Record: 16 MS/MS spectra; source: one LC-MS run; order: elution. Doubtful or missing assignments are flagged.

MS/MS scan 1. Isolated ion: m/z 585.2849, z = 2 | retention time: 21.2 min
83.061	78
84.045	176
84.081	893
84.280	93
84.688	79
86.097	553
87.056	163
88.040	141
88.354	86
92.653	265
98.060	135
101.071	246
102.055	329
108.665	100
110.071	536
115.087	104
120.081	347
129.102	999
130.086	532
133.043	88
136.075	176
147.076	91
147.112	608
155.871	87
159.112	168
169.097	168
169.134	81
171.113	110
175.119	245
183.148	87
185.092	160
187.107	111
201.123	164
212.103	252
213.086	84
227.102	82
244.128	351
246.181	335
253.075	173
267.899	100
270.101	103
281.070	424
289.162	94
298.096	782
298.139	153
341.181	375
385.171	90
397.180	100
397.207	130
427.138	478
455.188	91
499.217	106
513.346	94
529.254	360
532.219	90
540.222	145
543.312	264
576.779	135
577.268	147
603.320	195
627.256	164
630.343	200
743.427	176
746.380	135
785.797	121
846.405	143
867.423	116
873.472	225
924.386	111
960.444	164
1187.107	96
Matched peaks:
ion	m/z
y1-18	129.102
Imm-K-17	84.081
b2	298.096
y1	147.112
Imm-L/I	86.097
Imm-H	110.071
y1-17	130.086
b3	427.138
y2	246.181
Imm-E	102.055
y5	543.312
y6	630.343
Imm-E-18	84.045
y7	743.427
b5	627.256
internal PAE	298.139
b4	540.222
internal PAEV	397.207
b8	924.386
a2	270.101
internal SPAE	385.171
a1	133.043
Peptide candidates:
1. C[+57.0215]HELSPAEVK [99%]
Molecular formula: C49H80N14O17S; Calculated mass: 1168.5547 Da; Neutral mass: 1168.555 Da

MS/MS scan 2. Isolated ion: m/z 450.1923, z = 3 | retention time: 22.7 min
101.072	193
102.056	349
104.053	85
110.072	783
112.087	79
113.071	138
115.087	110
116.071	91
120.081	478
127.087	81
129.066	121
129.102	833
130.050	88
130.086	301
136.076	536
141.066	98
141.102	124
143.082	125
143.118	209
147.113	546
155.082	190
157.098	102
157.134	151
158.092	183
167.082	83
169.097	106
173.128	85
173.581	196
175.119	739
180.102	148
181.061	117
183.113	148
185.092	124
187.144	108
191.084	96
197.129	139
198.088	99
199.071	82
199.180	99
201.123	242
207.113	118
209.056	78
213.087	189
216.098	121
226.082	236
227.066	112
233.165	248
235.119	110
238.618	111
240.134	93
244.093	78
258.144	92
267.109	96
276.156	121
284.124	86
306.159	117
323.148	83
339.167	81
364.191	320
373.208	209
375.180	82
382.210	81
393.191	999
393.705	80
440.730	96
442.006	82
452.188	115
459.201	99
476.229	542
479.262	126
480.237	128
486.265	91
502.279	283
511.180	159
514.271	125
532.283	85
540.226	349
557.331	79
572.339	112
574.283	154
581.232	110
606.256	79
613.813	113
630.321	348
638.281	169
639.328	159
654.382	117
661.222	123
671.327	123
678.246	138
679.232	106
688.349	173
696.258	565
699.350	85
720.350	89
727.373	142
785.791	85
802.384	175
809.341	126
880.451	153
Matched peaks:
ion	m/z
y3	393.191
Imm-H	110.072
y1	175.119
b6	696.258
y4-64	476.229
Imm-E	102.056
y4	540.226
a2	158.092
internal HEED	511.180
b6-18	678.246
b7	809.341
y2	306.159
b4	452.188
b5	581.232
b6-17	679.232
Imm-M	104.053
b3	323.148
y3-18	375.180
Imm-R-17	112.087
Peptide candidates:
1. ANHEEDLM[+15.9949]SMR [99%]
Molecular formula: C52H85N17O21S2; Calculated mass: 1347.5547 Da; Neutral mass: 1347.555 Da

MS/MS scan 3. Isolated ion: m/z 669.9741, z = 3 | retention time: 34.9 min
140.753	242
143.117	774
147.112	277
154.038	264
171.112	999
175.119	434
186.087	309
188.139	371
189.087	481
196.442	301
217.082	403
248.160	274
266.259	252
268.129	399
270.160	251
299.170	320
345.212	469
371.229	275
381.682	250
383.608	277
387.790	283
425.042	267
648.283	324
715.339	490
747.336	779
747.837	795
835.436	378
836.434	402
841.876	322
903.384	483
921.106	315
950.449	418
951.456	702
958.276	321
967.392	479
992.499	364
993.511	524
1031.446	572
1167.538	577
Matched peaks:
ion	m/z
b2	171.112
y12^2+i	747.837
y12^2	747.336
a2	143.117
y8-64	1031.446
y12-64^2	715.339
y7	967.392
y1	175.119
y10^2	648.283
b3	299.170
Peptide candidates:
1. LGQSEPTSLQHDM[+15.9949]ETYR [90%]
Molecular formula: C83H130N24O32S; Calculated mass: 2006.9004 Da; Neutral mass: 2006.900 Da

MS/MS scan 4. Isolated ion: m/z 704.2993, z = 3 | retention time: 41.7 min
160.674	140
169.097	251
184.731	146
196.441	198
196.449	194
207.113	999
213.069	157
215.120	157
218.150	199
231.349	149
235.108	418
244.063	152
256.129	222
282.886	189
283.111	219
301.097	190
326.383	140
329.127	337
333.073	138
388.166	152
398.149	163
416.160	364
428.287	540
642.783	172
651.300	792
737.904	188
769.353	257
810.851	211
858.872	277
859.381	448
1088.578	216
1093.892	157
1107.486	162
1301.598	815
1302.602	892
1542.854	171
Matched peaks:
ion	m/z
a2	207.113
y11+i	1302.602
y11	1301.598
y11^2	651.300
y15^2+i	859.381
b2	235.108
internal C[+57.0215]PAS	416.160
internal C[+57.0215]PA	329.127
y15^2	858.872
y6	769.353
internal PAS	256.129
y2	218.150
y11-17^2	642.783
y9	1107.486
Peptide candidates:
1. SFC[+57.0215]PASC[+57.0215]PPNSHYEVC[+57.0215]AK [90%]
Molecular formula: C89H131N25O29S3; Calculated mass: 2109.8707 Da; Neutral mass: 2109.876 Da

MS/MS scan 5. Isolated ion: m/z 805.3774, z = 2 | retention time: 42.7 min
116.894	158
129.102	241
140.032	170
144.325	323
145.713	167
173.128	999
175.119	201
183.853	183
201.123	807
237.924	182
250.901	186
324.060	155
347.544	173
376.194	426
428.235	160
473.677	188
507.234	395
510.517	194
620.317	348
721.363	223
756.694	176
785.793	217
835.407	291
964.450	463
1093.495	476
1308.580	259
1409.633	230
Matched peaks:
ion	m/z
a2	173.128
b2	201.123
y9	1093.495
y8	964.450
y3	376.194
y4	507.234
y5	620.317
y7	835.407
y11	1308.580
y12	1409.633
y6	721.363
y1	175.119
Peptide candidates:
1. TVTSQEENTLMSNR [99%]
Molecular formula: C63H108N20O27S; Calculated mass: 1608.7413 Da; Neutral mass: 1608.740 Da

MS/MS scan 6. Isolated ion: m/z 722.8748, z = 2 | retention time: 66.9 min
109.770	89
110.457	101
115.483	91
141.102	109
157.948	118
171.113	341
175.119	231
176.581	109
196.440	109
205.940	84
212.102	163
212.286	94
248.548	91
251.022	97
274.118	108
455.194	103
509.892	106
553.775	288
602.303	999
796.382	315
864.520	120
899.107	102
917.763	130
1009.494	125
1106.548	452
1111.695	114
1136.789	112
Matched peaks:
ion	m/z
y10^2	602.303
y9	1106.548
b2	171.113
y6	796.382
y9^2	553.775
y1	175.119
internal PN	212.102
y8	1009.494
Peptide candidates:
1. VAAPPNVTYELDR [99%]
Molecular formula: C64H101N17O21; Calculated mass: 1443.7358 Da; Neutral mass: 1443.735 Da

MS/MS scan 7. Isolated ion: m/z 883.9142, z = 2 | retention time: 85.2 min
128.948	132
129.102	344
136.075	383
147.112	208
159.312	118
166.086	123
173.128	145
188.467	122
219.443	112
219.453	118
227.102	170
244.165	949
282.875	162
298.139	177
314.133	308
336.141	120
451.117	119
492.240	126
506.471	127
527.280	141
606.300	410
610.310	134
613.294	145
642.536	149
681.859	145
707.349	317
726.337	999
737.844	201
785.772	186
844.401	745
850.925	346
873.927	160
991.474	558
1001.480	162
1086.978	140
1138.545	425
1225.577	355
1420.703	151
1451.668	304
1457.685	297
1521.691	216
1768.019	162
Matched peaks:
ion	m/z
y12^2	726.337
y7	844.401
y8	991.474
y9	1138.545
y5	606.300
y10	1225.577
y6	707.349
internal PES	314.133
y12	1451.668
b3-18	298.139
internal PE	227.102
a2	173.128
y10^2	613.294
Peptide candidates:
1. ISDPESFFHTTGC[+57.0215]LR [99%]
Molecular formula: C77H115N21O25S; Calculated mass: 1765.8094 Da; Neutral mass: 1765.814 Da

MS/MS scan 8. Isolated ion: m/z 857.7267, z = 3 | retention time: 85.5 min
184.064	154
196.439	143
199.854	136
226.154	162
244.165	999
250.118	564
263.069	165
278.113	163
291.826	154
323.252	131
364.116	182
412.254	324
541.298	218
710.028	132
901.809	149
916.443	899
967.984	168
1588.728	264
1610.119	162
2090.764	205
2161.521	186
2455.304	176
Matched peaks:
ion	m/z
y2	244.165
y16^2	916.443
a2	250.118
y4	412.254
y5	541.298
internal TDM[+15.9949]	364.116
internal DM[+15.9949]	263.069
b2	278.113
y2-18	226.154
Peptide candidates:
1. NYTDM[+15.9949]VPLGTYPDERFDEPAPK [60%]
2. anything else [40%]
Neutral mass: 2570.158 Da

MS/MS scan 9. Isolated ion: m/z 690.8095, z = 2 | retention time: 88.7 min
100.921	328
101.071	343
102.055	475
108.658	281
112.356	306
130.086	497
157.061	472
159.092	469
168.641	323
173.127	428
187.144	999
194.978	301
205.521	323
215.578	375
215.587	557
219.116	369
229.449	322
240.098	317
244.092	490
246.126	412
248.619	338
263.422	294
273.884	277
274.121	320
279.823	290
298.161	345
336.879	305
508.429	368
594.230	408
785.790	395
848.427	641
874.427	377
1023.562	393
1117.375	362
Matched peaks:
ion	m/z
b6	594.230
y9	874.427
Peptide candidates:
1. TNSM[+15.9949]GSSGLGSPNR [60%]
2. anything else [40%]
Neutral mass: 1379.604 Da

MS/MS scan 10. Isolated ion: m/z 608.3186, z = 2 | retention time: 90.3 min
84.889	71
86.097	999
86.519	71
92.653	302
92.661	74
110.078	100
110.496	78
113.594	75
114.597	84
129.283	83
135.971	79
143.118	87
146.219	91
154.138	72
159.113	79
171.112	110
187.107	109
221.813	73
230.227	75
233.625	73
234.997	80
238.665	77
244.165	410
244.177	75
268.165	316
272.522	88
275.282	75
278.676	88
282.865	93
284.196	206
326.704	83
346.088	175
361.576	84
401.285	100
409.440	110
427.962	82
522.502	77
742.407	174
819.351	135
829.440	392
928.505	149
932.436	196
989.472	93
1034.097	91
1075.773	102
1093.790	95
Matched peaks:
ion	m/z
Imm-L/I	86.097
y2	244.165
b3	284.196
y8	932.436
internal DDD	346.088
y7	819.351
b2	171.112
a2	143.118
Peptide candidates:
1. LGIIDDDMVPK [90%]
Molecular formula: C53H90N12O18S; Calculated mass: 1214.6217 Da; Neutral mass: 1214.623 Da
Further peaks fit a co-eluting peptide: VSVVSPEDILR, charge 2, m/z 607.34; its peaks: b2 187.107, y3 401.285, y6 742.407, y7 829.440, y8 928.505

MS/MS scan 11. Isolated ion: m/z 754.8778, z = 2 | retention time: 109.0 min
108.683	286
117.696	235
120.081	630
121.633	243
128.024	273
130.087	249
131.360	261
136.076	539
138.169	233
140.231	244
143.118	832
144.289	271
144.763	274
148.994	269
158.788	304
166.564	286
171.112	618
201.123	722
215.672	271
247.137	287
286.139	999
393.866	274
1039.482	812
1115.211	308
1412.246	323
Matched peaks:
ion	m/z
b3	286.139
a2	143.118
y9	1039.482
b2	171.112
Imm-Y	136.076
y1-17	130.087
Peptide candidates:
1. AVDIASGLDDYLEK [60%]
2. anything else [40%]
Neutral mass: 1507.741 Da

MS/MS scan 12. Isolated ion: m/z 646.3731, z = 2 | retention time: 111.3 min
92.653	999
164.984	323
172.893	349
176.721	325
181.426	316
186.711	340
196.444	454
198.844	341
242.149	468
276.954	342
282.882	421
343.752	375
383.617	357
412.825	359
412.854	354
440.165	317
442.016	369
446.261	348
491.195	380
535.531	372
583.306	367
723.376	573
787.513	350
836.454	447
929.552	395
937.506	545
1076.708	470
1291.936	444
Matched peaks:
ion	m/z
y7	723.376
y9	937.506
b3	242.149
y8	836.454
Peptide candidates:
1. LAGLTLFVTGGSR [90%]
Molecular formula: C58H98N16O17; Calculated mass: 1290.7296 Da; Neutral mass: 1290.732 Da

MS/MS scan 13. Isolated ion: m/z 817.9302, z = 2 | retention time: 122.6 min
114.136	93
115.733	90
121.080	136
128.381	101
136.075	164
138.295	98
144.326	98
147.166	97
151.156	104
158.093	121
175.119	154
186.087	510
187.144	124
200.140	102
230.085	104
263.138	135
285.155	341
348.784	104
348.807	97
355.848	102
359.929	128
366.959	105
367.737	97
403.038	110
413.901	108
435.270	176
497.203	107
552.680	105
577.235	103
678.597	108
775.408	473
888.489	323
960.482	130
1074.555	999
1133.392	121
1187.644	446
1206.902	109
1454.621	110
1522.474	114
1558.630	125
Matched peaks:
ion	m/z
y9	1074.555
b2	186.087
y6	775.408
y10	1187.644
b3	285.155
y7	888.489
y3	435.270
Imm-Y	136.075
y1	175.119
internal VY	263.138
a2	158.093
Peptide candidates:
1. GQVYIGELPQDFLR [99%]
Molecular formula: C75H115N19O22; Calculated mass: 1633.8464 Da; Neutral mass: 1633.846 Da

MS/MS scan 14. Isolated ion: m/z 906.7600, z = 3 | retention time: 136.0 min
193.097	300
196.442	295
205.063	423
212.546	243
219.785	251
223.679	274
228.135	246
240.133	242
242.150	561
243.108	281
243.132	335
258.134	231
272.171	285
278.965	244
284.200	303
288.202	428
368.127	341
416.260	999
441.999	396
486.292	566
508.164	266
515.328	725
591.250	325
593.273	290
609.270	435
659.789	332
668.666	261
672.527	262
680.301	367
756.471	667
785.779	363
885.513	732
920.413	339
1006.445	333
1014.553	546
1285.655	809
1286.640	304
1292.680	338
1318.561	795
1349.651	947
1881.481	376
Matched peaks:
ion	m/z
y3	416.260
y11	1349.651
y11-64	1285.655
y7	885.513
y4	515.328
y6	756.471
internal LAG	242.150
y8	1014.553
b5	609.270
y2	288.202
b6	680.301
b3	368.127
a2	193.097
Peptide candidates:
1. YGM[+15.9949]QLAGYQNQVGMM[+15.9949]EEQLVQLR [55%]
2. YGM[+15.9949]QLAGYQNQVGM[+15.9949]MEEQLVQLR [35%]
The peaks do not settle the modification site.
Neutral mass: 2717.258 Da

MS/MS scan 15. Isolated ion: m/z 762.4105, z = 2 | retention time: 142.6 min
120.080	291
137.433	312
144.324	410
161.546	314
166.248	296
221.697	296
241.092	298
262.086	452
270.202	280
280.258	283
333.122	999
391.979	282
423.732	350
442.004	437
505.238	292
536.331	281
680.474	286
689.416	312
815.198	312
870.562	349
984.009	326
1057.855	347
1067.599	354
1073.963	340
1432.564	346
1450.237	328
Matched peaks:
ion	m/z
b3	333.122
b2	262.086
y7	689.416
Imm-F	120.080
Peptide candidates:
1. M[+15.9949]NAIFEIIAASVTK [60%]
2. anything else [40%]
Neutral mass: 1522.806 Da

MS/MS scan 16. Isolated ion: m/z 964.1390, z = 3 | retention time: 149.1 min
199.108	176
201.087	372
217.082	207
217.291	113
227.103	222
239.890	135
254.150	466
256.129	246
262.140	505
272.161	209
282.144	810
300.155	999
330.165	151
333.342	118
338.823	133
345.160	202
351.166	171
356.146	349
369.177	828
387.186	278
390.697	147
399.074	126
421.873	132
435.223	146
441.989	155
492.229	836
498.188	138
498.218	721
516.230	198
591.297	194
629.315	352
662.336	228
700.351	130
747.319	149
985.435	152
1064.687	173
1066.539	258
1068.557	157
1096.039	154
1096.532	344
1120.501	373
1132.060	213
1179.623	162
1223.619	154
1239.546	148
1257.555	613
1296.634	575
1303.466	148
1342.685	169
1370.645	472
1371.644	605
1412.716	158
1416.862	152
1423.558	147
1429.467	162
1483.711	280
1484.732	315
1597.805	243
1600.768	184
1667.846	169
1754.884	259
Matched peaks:
ion	m/z
b3	300.155
y4	492.229
b4-18	369.177
b3-18	282.144
b5-18	498.218
y11	1257.555
y12+i	1371.644
y2	262.140
y12	1370.645
y10	1120.501
b2	201.087
b6	629.315
y19^2+i	1096.532
b4	387.186
y16	1754.884
y6	662.336
a3	272.161
internal SE	217.082
internal LAC[+57.0215]	345.160
b5	516.230
y5	591.297
y15	1667.846
y19^2	1096.039
internal SEL	330.165
y11-18	1239.546
internal IYSA	435.223
b7	700.351
Peptide candidates:
1. [+42.0106]-ASVSELAC[+57.0215]IYSALILHDDEVAVTEDK [99%]
Molecular formula: C125H200N30O46S; Calculated mass: 2889.3954 Da; Neutral mass: 2889.395 Da

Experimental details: Organism: Sparus aurata. Peptides were generated by digestion with trypsin. Acquisition was done on Q Exactive.